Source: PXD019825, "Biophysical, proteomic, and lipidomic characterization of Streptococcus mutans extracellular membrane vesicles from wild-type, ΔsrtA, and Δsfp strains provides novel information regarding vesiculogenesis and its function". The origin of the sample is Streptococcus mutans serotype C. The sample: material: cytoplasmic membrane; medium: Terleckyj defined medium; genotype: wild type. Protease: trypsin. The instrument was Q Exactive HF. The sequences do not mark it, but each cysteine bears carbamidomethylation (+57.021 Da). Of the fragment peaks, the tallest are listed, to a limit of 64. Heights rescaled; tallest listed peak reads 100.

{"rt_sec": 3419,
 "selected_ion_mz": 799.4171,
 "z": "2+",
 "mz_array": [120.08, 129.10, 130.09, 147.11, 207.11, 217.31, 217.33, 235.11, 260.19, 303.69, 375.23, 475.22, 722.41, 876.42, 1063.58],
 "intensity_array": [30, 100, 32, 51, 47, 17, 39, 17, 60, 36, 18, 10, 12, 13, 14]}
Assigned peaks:
y1	147.11
y2	260.19
y3	375.23
y6	722.41
y9	1063.58
b2	235.11
b8	876.42
y1-18	129.10
y1-17	130.09
a2	207.11
imm. F	120.08
Best match: SFGDKNQVTFVDIK 90%
PTMs: none
Mass error: +3.0 ppm
Bond coverage: 6 of 13
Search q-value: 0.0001
From protein: DUF3137 domain-containing protein (IGS65_007945, A0AAX1K1G5)
Position in protein: 135-148
Protein's organism: Streptococcus mutans
Stretches of unproven order: S1-F2, G3-K5, N6-V8, T9-V11